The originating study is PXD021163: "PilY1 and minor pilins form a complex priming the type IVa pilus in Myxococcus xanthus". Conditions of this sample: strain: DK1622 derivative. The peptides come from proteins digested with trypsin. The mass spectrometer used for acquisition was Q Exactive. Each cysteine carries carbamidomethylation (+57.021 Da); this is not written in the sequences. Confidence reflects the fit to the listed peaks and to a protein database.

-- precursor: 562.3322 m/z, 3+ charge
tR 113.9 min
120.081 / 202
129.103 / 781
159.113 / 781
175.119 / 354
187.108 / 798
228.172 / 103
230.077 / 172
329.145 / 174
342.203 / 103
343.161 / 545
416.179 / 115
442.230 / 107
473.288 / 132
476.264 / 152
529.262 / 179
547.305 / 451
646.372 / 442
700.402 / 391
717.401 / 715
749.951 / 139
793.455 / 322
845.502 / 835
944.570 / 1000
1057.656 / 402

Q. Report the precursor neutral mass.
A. It is 1683.975 Da, since (m/z − 1.00728) × 3 gives that value.

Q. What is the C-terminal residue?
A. Residue: arginine (R).

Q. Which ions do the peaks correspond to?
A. 159.113 (a2), 175.119 (y1), 187.108 (b2), 228.172 (int(VK)), 230.077 (int(ND)), 329.145 (int(VND)), 342.203 (int(DLI)), 343.161 (int(NDL)), 416.179 (int(SVND)), 442.230 (int(VNDL)), 476.264 (y4), 547.305 (y5), 646.372 (y6), 700.402 (y13(2+)), 717.401 (y7), 749.951 (y14(2+)), 793.455 (y15(2+)), 845.502 (y8), 944.570 (y9), 1057.656 (y10)

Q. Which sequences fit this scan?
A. VSVNDLIVKAVAMAVR
How sure: 99%

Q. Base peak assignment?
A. The ion y9 gives the peak at m/z 944.570; it corresponds to the last 9 residues (VKAVAMAVR), charge 1+.

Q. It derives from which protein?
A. Acetyltransferase component of pyruvate dehydrogenase complex (pdhC, Q1D8Y6), residues 356 to 371.

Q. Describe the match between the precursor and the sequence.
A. The calculated m/z is 562.3308, so the error is +2.5 ppm.